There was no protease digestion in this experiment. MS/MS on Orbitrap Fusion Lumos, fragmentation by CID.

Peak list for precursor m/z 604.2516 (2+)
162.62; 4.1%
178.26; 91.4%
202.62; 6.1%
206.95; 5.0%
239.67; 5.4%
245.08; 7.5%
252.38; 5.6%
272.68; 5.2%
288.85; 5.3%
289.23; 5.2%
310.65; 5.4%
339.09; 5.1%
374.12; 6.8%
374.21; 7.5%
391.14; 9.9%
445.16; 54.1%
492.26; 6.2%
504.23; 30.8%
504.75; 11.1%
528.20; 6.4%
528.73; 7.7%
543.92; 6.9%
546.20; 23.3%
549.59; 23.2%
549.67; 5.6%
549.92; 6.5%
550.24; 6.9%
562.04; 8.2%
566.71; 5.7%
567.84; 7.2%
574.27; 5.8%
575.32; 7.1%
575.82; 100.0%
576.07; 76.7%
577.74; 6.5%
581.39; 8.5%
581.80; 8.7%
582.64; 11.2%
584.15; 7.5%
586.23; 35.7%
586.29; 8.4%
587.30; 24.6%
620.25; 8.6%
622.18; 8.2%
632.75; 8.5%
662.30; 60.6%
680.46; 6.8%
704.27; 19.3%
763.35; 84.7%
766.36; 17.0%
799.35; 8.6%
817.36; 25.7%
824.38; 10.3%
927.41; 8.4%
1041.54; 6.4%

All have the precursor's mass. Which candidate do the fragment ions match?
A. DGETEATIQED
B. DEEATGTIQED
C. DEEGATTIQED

It is B, DEEATGTIQED. A count of matched b and y ions gives 4 for A, 10 for B and 6 for C.

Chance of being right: 0.99
Labelled peaks:
245.08	b2
374.12	b3
391.14	y3
445.16	b4
504.23	y4
528.20	b5-H2O
546.20	b5
662.30	y6
704.27	b7
763.35	y7
799.35	b8-H2O
817.36	b8
927.41	b9-H2O